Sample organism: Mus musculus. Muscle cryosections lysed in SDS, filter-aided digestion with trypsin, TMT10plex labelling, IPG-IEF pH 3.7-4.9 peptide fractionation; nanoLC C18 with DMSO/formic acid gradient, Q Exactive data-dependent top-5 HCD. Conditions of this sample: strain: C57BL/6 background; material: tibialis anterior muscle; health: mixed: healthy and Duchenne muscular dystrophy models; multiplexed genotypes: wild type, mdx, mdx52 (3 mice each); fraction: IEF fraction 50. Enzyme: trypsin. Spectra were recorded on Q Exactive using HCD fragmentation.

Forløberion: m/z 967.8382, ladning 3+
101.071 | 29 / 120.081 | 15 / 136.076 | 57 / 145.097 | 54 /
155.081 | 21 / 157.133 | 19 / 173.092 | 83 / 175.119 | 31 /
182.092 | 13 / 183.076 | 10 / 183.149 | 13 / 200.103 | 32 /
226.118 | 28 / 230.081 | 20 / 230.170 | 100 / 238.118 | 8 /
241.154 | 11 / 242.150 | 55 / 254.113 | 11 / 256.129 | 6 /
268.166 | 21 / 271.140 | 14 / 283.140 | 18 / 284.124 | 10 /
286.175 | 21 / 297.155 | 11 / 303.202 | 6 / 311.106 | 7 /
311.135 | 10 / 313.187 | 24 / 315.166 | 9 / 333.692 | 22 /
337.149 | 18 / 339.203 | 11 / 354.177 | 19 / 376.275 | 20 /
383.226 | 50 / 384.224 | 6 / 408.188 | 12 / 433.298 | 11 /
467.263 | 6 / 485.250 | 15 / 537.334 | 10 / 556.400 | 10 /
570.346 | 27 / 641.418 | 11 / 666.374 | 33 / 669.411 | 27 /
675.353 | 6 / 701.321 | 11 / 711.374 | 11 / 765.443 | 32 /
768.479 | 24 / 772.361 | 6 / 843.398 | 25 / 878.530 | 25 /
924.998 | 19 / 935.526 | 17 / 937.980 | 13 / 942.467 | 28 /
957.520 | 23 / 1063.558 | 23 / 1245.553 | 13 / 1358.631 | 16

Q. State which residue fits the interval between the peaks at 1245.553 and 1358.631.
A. Taking the difference yields 113.078, in agreement with leucine or isoleucine (L/I), residue mass 113.084.

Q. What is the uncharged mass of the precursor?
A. 2900.493 Da, found by subtracting 1.00728 from the m/z and multiplying the difference by 3.

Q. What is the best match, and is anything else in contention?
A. TAIQAAGYPDK(+229.16)VVIGMDVAASEFYR - 99%

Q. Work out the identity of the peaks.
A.
230.17,intact tag
173.09,b2
136.08,imm. Y
242.15,int. VAA
145.10,a2
200.10,int. AAG
175.12,y1
101.07,imm. Q
942.47,y8
669.41,int. PDK(+229.16)V
570.35,int. PDK(+229.16)
843.40,y7
768.48,int. PDK(+229.16)VV
313.19,int. AIQ
957.52,y15^2+
1063.56,y17^2+
155.08,b2-H2O
286.18,b3
268.17,b3-H2O
1358.63,y12
120.08,imm. F
485.25,y3
271.14,int. QAA
1245.55,y11
701.32,y5
556.40,int. K(+229.16)VV
384.22,int. AIQA
467.26,b5-H2O
772.36,y6

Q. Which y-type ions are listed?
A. y1, y3, y5, y6, y7, y8, y11, y12, y15 and y17.

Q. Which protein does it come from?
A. Beta-enolase (Eno3, P21550), residues 229 to 253.